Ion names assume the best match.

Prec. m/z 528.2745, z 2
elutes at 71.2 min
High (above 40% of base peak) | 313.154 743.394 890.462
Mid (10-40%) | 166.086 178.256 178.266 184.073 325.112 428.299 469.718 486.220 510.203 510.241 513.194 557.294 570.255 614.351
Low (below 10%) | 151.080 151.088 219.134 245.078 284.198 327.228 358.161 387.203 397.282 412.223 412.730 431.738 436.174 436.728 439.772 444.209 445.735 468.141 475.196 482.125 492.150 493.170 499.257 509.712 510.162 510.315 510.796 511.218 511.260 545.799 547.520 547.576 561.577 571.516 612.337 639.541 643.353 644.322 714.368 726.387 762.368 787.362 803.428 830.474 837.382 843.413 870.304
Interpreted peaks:
  166.086 y1
  313.154 y2
  412.223 y3
  499.257 y4
  612.337 y5
  444.209 b4
  557.294 b5
  644.322 b6
  743.394 b7
  890.462 b8
  445.735 b8^2
  436.728 b8-H2O^2
Sequences that fit:
#1 KEGELSVFF, secure, 99%
Formula: C50H74N10O15 | Calculated mass: 1054.5335 Da | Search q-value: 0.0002 | Protein match: Ubiquitin carboxyl-terminal hydrolase MINDY-1 (MINDY1, Q8N5J2) | Protein positions: 307-315 | Species: Homo sapiens | Measured neutral mass: 1054.534 Da | Order not shown by the fragments: K1-E4

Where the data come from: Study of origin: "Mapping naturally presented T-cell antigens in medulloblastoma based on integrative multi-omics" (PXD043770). The sample comes from Homo sapiens. Experimental condition: material: brain tumor tissue; clinical group: medulloblastoma; extract: HLA class I immunoprecipitation (W6/32). Note that the peptides were measured with no protease digestion. Fragment spectra were generated by CID and measured on Orbitrap Fusion Lumos.